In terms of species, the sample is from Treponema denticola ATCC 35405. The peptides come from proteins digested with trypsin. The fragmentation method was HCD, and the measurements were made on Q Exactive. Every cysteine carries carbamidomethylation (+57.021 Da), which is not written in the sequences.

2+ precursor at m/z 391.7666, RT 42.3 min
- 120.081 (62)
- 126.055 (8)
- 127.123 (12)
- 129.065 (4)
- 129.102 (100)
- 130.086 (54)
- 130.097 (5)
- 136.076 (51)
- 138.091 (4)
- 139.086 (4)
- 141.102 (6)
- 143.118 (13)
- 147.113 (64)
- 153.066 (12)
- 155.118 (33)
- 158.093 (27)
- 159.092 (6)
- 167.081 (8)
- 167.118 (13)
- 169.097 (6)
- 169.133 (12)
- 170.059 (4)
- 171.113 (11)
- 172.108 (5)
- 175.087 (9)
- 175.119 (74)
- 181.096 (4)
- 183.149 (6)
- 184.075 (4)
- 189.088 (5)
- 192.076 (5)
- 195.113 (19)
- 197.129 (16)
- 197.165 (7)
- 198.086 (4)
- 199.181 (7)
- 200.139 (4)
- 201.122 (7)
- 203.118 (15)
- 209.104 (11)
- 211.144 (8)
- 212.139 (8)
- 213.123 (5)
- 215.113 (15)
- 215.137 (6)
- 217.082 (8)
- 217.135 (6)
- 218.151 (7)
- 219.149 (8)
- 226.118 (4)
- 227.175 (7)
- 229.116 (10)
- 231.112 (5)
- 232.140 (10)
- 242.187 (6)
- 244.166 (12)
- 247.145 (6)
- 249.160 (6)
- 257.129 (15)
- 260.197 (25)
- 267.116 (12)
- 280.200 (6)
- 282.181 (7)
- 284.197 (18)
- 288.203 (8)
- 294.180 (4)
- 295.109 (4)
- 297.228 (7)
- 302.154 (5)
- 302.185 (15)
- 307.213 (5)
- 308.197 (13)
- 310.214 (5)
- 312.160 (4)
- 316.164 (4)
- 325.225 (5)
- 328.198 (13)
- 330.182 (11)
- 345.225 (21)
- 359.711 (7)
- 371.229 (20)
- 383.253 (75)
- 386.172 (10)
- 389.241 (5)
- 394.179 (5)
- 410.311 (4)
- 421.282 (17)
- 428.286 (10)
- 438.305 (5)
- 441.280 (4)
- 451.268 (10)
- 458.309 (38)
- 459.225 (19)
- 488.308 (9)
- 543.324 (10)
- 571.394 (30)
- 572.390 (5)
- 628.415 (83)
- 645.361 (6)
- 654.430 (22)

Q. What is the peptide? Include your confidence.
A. [+26.0157]-KGILLGR
How sure: good, 90%

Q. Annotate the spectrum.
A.
y6	628.42
precursor-17^2	383.25
y1	175.12
y4	458.31
b1	155.12
y5	571.39
y1-17	158.09
y3	345.23
b2-17	195.11
int(GIL)	284.20
b4-17	421.28
y2-17	215.11
y3-17	328.20
b3-17	308.20
a1	127.12
y2	232.14
b2	212.14
b4-17^2	211.14
a3	297.23
b3-18	307.21
b3	325.23
b4	438.31
a4	410.31
y4-17	441.28

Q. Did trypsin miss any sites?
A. missed=1; after K1.

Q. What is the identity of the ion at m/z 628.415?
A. What appears at m/z 628.415 is y6, namely the last 6 residues (GILLGR), charge 1+.